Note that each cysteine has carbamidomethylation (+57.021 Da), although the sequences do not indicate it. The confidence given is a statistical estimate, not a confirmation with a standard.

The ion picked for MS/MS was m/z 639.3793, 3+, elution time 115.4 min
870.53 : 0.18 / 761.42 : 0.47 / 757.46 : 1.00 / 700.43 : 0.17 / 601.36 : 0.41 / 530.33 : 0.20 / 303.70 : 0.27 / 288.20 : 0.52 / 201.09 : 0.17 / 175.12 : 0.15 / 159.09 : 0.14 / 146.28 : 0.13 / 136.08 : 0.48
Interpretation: LKGDYLAIATLGVAEIIR
Chance of being right: 90%
Modifications: none | Formula: C88H150N22O25 | Theoretical neutral mass: 1915.1142 Da | Precursor mass error: +0.9 ppm | Share of listed intensity explained: 87% | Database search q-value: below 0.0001 | Protein: Branched-chain amino acid ABC transporter permease (IGS65_000430, A0AAX1K2X5) | Observed mass: 1915.116 Da | Residues the ladder does not order: L1-A7, I8-T10, E15-I16
Fragment annotation:
* 136.08 = imm(Y)
* 175.12 = y1
* 201.09 = internal-AE
* 288.20 = y2
* 530.33 = y4
* 601.36 = y5
* 700.43 = y6
* 757.46 = y7
* 761.42 = b7
* 870.53 = y8

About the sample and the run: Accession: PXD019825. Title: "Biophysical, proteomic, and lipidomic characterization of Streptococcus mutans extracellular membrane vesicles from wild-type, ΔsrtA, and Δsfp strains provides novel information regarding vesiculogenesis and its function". Biological source: Streptococcus mutans serotype C. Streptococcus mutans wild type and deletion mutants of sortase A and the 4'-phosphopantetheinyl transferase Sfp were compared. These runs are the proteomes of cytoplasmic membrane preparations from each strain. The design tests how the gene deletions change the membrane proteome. Sample details: material: cytoplasmic membrane; medium: Terleckyj defined medium; genotype: sfp deletion. Digested with trypsin. Acquisition instrument: Q Exactive HF.